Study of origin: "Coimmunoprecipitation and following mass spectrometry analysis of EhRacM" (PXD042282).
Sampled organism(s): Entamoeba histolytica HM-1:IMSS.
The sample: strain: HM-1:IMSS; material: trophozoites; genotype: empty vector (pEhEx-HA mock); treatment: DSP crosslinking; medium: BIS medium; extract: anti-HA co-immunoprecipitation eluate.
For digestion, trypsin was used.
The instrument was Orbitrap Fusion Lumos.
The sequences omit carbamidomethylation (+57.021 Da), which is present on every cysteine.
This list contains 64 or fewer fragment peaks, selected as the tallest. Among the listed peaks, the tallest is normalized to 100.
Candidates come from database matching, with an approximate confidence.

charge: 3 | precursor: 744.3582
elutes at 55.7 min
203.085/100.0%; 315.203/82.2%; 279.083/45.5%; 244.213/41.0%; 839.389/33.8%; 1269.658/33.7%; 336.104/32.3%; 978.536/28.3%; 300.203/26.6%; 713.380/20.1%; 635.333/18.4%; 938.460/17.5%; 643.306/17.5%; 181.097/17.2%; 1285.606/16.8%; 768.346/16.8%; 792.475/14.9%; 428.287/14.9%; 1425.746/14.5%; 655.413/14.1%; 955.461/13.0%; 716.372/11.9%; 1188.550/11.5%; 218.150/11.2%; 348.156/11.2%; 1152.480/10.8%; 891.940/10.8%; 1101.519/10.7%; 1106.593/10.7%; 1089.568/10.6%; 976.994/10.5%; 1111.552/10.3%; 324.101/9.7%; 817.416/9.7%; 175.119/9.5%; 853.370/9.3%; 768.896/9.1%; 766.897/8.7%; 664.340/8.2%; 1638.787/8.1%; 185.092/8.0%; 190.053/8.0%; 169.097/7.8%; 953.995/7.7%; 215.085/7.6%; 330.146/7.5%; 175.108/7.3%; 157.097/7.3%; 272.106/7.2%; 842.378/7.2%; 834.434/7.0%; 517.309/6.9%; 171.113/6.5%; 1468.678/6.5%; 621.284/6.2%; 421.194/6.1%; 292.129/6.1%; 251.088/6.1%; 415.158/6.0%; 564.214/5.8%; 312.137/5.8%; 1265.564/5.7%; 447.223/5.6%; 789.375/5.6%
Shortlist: {"MM[Oxidation]GLDNQGVYQGEHGGILPAK": "55%", "M[Oxidation]MGLDNQGVYQGEHGGILPAK": "45%"}
The peaks do not settle the modification site.
Protein's organism: Entamoeba histolytica
Labelled peaks, taking the likeliest candidate: [(218.15, "y2"), (315.20, "y3"), (428.29, "y4"), (655.41, "y7"), (792.48, "y8"), (978.54, "y10"), (1106.59, "y11"), (1269.66, "y12"), (635.33, "y12(2+)"), (1425.75, "y14"), (713.38, "y14(2+)"), (834.43, "y16(2+)"), (891.94, "y17(2+)"), (976.99, "y19(2+)"), (279.08, "b2"), (336.10, "b3"), (564.21, "b5"), (1089.57, "y11-NH3"), (768.90, "y15-NH3(2+)"), (215.09, "b2-CH4SO"), (272.11, "b3-CH4SO"), (251.09, "a2"), (157.10, "GV internal"), (169.10, "PA internal"), (171.11, "GL internal"), (292.13, "YQ internal"), (415.16, "DNQG internal")]